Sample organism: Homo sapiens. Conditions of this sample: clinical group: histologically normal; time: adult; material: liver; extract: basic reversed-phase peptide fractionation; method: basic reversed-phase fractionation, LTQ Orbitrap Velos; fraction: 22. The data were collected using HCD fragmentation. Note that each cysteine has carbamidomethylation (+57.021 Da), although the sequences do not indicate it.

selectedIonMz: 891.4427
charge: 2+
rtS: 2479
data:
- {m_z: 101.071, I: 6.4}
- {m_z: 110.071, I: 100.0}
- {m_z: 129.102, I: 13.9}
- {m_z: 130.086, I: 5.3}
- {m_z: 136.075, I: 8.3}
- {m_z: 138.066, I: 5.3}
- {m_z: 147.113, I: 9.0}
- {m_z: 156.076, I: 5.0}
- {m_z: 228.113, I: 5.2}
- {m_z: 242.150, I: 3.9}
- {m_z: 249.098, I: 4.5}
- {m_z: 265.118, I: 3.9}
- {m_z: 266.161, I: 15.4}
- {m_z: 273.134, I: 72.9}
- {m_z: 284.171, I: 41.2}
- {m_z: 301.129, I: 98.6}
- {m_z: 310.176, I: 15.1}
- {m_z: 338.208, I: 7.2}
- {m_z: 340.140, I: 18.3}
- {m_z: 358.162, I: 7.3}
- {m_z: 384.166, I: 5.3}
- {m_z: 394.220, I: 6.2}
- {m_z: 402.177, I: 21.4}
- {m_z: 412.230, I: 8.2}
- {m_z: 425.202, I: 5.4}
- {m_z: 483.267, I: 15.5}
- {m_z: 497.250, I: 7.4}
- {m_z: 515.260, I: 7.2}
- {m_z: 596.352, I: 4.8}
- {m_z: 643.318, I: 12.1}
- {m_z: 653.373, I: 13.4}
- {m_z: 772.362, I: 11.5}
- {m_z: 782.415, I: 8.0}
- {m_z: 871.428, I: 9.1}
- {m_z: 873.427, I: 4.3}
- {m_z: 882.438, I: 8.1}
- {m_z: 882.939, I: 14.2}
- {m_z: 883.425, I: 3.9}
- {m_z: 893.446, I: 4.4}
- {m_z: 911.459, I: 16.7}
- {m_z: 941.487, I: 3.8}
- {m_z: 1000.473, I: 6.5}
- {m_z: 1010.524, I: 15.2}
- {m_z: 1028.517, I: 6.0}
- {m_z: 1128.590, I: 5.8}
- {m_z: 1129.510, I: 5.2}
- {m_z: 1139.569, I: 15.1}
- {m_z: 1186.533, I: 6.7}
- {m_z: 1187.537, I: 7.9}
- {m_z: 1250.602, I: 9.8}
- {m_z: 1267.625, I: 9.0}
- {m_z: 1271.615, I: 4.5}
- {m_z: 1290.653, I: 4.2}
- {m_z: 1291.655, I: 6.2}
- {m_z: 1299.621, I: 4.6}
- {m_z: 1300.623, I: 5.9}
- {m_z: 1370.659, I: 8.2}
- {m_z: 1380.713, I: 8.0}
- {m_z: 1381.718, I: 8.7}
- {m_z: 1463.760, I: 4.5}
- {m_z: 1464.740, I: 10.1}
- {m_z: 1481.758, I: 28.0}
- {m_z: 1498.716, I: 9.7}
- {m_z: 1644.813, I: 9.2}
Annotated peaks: 147.113 -> y1, 284.171 -> y2, 412.230 -> y3, 483.267 -> y4, 596.352 -> y5, 653.373 -> y6, 782.415 -> y7, 911.459 -> y8, 1010.524 -> y9, 1139.569 -> y10, 1267.625 -> y11, 1380.713 -> y12, 1481.758 -> y13, 1644.813 -> y14, 301.129 -> b2, 402.177 -> b3, 515.260 -> b4, 643.318 -> b5, 772.362 -> b6, 871.428 -> b7, 1000.473 -> b8, 1129.510 -> b9, 1186.533 -> b10, 1299.621 -> b11, 1370.659 -> b12, 1498.716 -> b13, 129.102 -> y1-H2O, 130.086 -> y1-NH3, 266.161 -> y2-H2O, 394.220 -> y3-H2O, 893.446 -> y8-H2O, 1250.602 -> y11-NH3, 1463.760 -> y13-H2O, 1464.740 -> y13-NH3, 384.166 -> b3-H2O, 497.250 -> b4-H2O, 273.134 -> a2, 882.438 -> p-H2O(2+), 882.939 -> p-NH3(2+), 242.150 -> internal-LQ, 265.118 -> internal-YT, 358.162 -> internal-EVE, 101.071 -> immonium Q, 110.071 -> immonium H, 136.075 -> immonium Y, 1187.537 -> b10 13C, 1300.623 -> b11 13C, 1381.718 -> y12 13C
Interpretation: HYTLQEVEEGLAQHK - high
Mods: none
Elemental formula: C78H120N22O26
Theoretical neutral mass: 1780.8744 Da
Precursor error: -2.0 ppm
Intensity explained: 87%
Precursor neutral mass: 1780.871 Da
Order not fixed by the main ion series: none